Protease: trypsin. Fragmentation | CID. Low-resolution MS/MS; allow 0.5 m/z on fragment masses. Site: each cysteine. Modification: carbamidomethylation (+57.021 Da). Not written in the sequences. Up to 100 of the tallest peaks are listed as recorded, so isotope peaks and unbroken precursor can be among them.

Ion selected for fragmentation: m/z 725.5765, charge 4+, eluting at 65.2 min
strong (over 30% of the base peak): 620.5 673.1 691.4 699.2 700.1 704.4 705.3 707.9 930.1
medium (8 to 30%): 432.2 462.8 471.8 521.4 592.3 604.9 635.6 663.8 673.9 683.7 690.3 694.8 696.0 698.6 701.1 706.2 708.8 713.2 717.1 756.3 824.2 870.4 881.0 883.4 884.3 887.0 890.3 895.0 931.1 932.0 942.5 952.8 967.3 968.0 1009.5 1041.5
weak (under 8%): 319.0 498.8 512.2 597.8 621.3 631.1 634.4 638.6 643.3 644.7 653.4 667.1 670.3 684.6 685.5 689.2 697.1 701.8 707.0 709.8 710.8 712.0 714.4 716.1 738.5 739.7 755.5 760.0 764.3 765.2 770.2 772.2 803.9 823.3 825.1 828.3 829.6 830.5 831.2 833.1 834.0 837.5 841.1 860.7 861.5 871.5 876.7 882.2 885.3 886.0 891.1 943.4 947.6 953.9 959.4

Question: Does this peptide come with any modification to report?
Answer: Modifications to report: none.

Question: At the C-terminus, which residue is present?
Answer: Arginine, written R.

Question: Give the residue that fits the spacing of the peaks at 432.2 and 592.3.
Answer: Delta = 160.1; match: cysteine (C) with carbamidomethylation (residue mass 160.0).

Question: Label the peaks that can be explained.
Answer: y4 432.2; b7 2+ 471.8; b8 2+ 521.4; y5 592.3; y15 3+ 620.5; b15 3+ 635.6; b16 3+ 673.1; y11 2+ 691.4; b11 2+ 696.0; b6 756.3; y7 883.4; y7 isotope 884.3; b21 3+ 890.3; y15 2+ 930.1; b7 942.5; b7 isotope 943.4; b15 2+ 952.8; b8 1041.5

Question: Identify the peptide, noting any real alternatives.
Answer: HQFLETWVPDHQPCQICMCLSGR
Assignment confidence: almost certain, 99%